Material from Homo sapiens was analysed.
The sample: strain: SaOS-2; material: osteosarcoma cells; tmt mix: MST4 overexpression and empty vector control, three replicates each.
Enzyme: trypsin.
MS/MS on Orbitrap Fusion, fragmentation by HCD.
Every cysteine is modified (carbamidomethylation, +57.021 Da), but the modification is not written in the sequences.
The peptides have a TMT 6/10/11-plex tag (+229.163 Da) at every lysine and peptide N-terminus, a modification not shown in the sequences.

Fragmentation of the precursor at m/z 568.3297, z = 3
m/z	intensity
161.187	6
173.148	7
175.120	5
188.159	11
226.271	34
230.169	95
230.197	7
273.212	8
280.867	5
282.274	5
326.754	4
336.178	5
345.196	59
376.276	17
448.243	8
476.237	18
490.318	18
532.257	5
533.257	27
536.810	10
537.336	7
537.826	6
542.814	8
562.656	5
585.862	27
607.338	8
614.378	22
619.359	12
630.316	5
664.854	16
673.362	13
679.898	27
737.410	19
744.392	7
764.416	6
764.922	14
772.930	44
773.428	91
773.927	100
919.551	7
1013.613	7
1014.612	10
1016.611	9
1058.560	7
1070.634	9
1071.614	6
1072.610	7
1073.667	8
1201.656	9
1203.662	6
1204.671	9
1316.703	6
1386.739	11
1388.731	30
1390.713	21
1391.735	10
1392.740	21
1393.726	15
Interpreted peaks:
mz,ion
376.276,y1 +K
490.318,y2 +N
619.359,y3 +E
1073.667,y5 +PK
537.336,y5²⁺
585.862,y6²⁺ +P
614.378,y7²⁺ +G
679.898,y8²⁺ +M
345.196,b1 +D
476.237,b2 +M
533.257,b3 +G
630.316,b4 +P
542.814,b6²⁺ +PK
607.338,b7²⁺ +E
448.243,a2
562.656,prec-NH3³⁺
230.169,tag ion
Hits:
- DMGPPKENK (0.99)
Calculated monoisotopic mass: 1701.9692 Da | Precursor mass error: -1.1 ppm | Matched intensity: 37% | Bond coverage: 7 of 8 | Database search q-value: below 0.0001 | Species: Homo sapiens | Neutral mass: 1701.967 Da